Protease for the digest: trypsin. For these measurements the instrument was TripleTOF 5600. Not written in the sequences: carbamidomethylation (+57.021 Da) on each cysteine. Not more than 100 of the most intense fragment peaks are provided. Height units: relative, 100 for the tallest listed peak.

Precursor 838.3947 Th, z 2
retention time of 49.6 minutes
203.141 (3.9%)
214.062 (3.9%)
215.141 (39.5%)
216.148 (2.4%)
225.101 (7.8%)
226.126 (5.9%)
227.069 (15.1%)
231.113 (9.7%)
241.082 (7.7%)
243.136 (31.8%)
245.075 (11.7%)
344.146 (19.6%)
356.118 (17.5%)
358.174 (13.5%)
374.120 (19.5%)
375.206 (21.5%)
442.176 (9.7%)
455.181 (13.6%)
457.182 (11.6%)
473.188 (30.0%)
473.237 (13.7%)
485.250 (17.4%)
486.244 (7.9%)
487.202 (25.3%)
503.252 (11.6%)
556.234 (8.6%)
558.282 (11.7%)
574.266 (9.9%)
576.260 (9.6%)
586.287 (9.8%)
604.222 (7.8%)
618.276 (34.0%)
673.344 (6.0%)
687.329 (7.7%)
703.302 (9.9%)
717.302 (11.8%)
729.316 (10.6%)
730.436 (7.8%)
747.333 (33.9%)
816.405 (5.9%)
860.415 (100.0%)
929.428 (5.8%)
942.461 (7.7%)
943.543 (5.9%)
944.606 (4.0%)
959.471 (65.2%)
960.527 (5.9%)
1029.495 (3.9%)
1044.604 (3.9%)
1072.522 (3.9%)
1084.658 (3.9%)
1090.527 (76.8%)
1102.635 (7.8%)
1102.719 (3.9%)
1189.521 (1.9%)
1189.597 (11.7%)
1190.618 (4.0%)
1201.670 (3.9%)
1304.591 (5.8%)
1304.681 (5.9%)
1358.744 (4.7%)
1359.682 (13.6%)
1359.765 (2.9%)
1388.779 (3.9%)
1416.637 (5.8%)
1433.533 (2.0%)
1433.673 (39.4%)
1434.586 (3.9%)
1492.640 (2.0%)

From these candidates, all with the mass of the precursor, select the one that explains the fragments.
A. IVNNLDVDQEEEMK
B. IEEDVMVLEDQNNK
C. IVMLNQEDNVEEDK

Option B, IEEDVMVLEDQNNK. The counts of b and y ions that match are 1 for A, 13 for B and 0 for C.

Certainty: very strong, 99%
Interpreted peaks: a2 = 215.141, b2 = 243.136, int(EDV) = 344.146, y3-17 = 358.174, int(EED) = 374.120, y3 = 375.206, int(EEDV) = 473.188, y4-18 = 485.250, b4 = 487.202, y4 = 503.252, y10-18(2+) = 586.287, y5 = 618.276, b6 = 717.302, y6-18 = 729.316, y6 = 747.333, y7 = 860.415, y8-17 = 942.461, y8 = 959.471, y9-18 = 1072.522, y9 = 1090.527, y10 = 1189.597, y11 = 1304.591, y12-17 = 1416.637, y12 = 1433.673